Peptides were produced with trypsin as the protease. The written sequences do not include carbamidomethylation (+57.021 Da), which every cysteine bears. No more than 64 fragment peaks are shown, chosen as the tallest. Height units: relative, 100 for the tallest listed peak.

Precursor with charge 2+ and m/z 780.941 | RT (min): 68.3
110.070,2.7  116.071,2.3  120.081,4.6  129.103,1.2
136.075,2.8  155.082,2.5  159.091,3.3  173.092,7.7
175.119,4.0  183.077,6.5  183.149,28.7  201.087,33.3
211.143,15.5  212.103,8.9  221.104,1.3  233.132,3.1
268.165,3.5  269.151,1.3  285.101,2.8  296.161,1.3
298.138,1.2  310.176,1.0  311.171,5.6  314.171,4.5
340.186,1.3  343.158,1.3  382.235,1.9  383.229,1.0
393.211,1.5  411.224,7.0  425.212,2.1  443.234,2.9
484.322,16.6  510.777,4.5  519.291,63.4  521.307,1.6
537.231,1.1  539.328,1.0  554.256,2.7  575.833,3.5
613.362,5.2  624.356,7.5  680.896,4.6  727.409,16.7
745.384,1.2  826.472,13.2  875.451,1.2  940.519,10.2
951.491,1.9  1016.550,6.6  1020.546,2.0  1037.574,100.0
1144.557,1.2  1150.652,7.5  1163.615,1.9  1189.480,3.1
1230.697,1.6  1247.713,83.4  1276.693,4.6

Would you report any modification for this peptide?
No modification to report.

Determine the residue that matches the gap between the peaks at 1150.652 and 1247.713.
Measured gap 97.061 versus residue mass 97.053: a match to proline (P).

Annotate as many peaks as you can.
a(2): 173.09
y(1): 175.12
b(2)-H2O: 183.08
internal-IP-CO: 183.15
b(2): 201.09
internal-IP: 211.14
internal-PN: 212.10
b(3)-H2O: 296.16
internal-PNV: 311.17
b(3): 314.17
internal-VNE: 343.16
a(4): 383.23
b(4)-H2O: 393.21
b(4): 411.22
internal-PNVN: 425.21
y(4): 484.32
y(9)-NH3^2+: 510.78
y(9)^2+: 519.29
internal-PLPNV: 521.31
internal-PNVNE: 554.26
y(10)^2+: 575.83
y(5): 613.36
y(11)^2+: 624.36
y(12)^2+: 680.90
y(6): 727.41
y(7): 826.47
y(8): 940.52
y(9)-NH3: 1020.55
y(9): 1037.57
y(10): 1150.65
y(11): 1247.71

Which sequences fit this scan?
EAIPLPNVNEPVLR - 99%

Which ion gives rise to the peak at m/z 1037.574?
m/z 1037.574: y(9), the last 9 residues (PNVNEPVLR), charge 1+.